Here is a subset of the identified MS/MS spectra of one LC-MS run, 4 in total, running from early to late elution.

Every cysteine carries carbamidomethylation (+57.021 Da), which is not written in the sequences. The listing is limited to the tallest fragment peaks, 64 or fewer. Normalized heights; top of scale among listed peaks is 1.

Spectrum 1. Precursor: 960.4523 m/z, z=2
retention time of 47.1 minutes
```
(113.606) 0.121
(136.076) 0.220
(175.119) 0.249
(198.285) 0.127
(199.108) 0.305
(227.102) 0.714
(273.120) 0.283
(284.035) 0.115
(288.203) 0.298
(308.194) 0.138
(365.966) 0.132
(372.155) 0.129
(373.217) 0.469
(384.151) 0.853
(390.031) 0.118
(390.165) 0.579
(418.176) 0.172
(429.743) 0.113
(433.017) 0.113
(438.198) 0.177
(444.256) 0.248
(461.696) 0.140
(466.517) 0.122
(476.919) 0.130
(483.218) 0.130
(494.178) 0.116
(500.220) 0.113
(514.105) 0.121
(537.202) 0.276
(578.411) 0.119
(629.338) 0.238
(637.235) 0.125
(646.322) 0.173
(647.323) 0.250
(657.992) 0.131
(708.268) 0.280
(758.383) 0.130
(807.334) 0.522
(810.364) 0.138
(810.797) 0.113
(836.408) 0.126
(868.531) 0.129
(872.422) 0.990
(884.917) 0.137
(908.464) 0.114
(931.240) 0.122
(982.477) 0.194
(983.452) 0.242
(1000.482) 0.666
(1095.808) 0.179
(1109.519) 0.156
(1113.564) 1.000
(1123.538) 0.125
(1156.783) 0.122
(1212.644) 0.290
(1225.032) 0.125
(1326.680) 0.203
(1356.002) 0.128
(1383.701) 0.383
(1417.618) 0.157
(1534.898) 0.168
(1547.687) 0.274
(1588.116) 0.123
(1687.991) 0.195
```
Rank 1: [Acetyl]-EAYMGNVLQGGEGQAPTR
Estimated confidence: 99%
Modified residues: acetylation on the N-terminus; Calculated mass: 1918.8843 Da; Precursor mass error: +3.0 ppm; Protein: Acetyl-CoA acetyltransferase, mitochondrial (ACAT1, P24752)
Ions assigned:
136.076,imm Y
175.119,y1+
199.108,int. PT
372.155,int. QGGE
373.217,y3+
444.256,y4+
537.202,b4+
629.338,y6+
708.268,b6+
758.383,y7+
807.334,b7+
872.422,y9+
982.477,y10-H2O+
983.452,y10-NH3+
1000.482,y10+
1113.564,y11+
1212.644,y12+
1326.680,y13+
1383.701,y14+
1547.687,b15+

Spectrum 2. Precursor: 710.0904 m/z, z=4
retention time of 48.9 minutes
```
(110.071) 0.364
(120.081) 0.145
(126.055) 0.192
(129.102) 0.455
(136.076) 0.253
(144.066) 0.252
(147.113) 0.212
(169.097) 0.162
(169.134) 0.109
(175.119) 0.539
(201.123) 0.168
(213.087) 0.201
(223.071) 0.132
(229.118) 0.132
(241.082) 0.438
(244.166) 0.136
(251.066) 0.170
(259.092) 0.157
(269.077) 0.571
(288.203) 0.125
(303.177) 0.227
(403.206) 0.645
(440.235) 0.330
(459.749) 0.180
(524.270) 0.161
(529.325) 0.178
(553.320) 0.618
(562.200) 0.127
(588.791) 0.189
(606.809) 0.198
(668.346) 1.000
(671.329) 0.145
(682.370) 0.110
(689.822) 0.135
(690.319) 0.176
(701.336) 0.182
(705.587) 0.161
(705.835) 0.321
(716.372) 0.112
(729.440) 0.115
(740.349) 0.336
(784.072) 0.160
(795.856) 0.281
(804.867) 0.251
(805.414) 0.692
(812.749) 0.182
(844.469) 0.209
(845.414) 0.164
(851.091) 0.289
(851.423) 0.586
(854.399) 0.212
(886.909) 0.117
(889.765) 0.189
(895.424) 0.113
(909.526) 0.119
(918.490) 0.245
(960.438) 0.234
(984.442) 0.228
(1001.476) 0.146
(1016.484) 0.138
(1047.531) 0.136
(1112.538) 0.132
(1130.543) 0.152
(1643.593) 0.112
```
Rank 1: [Acetyl]-EDDSIRPFKVETSDEEIHDLHQR
Estimated confidence: 99%
Modified residues: acetylation on the N-terminus; Calculated mass: 2836.3264 Da; Precursor mass error: +2.2 ppm; Protein: Epoxide hydrolase 1 (EPHX1, P07099)
Ions assigned:
110.071,imm H
120.081,imm F
144.066,a1+
175.119,y1+
201.123,int. SI
229.118,int. VE
259.092,a2+
269.077,b2-H2O+
303.177,y2+
403.206,y6++
440.235,y3+
459.749,y7++
524.270,y8++
529.325,int. RPFK
553.320,y4+
588.791,y9++
668.346,y5+
689.822,y11++
690.319,y11++ iso1
705.587,prec-H2O++++
705.835,prec-NH3++++
740.349,y12++
795.856,y13-H2O++
804.867,y13++
805.414,y6+
812.749,y20+++
851.091,y21+++
851.423,y21+++ iso1
854.399,y14++
886.909,b15-H2O++
918.490,y7+
960.438,b16++
984.442,b8-H2O+
1047.531,y8+
1112.538,b9-H2O+
1130.543,b9+

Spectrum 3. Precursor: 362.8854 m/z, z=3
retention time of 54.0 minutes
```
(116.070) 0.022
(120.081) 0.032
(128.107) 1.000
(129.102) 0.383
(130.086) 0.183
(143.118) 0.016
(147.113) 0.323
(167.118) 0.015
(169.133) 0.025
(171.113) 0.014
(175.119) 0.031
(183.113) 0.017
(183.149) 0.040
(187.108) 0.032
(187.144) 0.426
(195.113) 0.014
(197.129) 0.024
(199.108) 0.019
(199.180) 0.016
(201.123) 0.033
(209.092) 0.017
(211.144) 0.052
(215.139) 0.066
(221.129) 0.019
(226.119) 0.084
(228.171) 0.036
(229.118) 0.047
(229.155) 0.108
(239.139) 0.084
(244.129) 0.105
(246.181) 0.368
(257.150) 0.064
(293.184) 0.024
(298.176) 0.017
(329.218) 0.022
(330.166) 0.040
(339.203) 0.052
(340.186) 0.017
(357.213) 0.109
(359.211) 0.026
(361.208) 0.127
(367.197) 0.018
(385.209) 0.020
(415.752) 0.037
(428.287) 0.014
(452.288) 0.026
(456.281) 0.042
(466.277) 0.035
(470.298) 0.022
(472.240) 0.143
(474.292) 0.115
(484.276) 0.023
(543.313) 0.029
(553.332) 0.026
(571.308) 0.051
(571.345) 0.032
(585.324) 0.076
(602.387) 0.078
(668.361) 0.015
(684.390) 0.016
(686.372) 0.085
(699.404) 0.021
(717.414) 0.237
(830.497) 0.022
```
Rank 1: [Acetyl]-LTLDKLDVK
Estimated confidence: 99%
Modified residues: acetylation on the N-terminus; Calculated mass: 1085.6332 Da; Precursor mass error: +1.1 ppm; Protein: Phosphoglycerate kinase 1 (PGK1, P00558)
Ions assigned:
128.107,a1+
129.102,y1-H2O+
130.086,y1-NH3+
147.113,y1+
187.144,int. TL-CO
197.129,int. TL-H2O
201.123,int. LD-CO
215.139,int. TL
228.171,y2-H2O+
229.118,int. LD
229.155,a2+
239.139,b2-H2O+
244.129,int. DK
246.181,y2+
257.150,b2+
293.184,y5-NH3++
298.176,b5-H2O++
330.166,int. TLD
357.213,prec-NH3+++
359.211,y6++
361.208,y3+
415.752,y7++
456.281,y4-H2O+
466.277,y8++
470.298,int. LDKL
472.240,int. DKLD
474.292,y4+
602.387,y5+
699.404,y6-H2O+
717.414,y6+
830.497,y7+

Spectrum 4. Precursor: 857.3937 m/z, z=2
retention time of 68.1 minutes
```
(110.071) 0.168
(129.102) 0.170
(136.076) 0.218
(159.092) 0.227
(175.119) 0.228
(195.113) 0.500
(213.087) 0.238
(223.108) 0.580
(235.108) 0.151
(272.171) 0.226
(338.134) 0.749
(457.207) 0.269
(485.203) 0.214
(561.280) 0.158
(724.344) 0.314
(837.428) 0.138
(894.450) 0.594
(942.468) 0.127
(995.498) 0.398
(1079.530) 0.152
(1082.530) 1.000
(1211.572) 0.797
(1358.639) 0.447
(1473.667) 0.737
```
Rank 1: [Acetyl]-TPDFESTGLYSAMPR
Estimated confidence: 99%
Modified residues: acetylation on the N-terminus; Calculated mass: 1712.7716 Da; Precursor mass error: +0.7 ppm; Protein: Glycine amidinotransferase, mitochondrial (GATM, P50440)
Ions assigned:
136.076,imm Y
175.119,y1+
213.087,int. PD
223.108,b2-H2O+
272.171,y2+
338.134,b3-H2O+
485.203,b4-H2O+
561.280,y5+
724.344,y6+
837.428,y7+
894.450,y8+
995.498,y9+
1082.530,y10+
1211.572,y11+
1358.639,y12+
1473.667,y13+

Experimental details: Species: Homo sapiens. Sample conditions: clinical group: histologically normal; time: adult; material: testis; extract: SDS-PAGE gel protein fractionation; method: gel fractionation, LTQ Orbitrap Elite; fraction: 15. Digestion was done with trypsin. Which fragmentation method? HCD.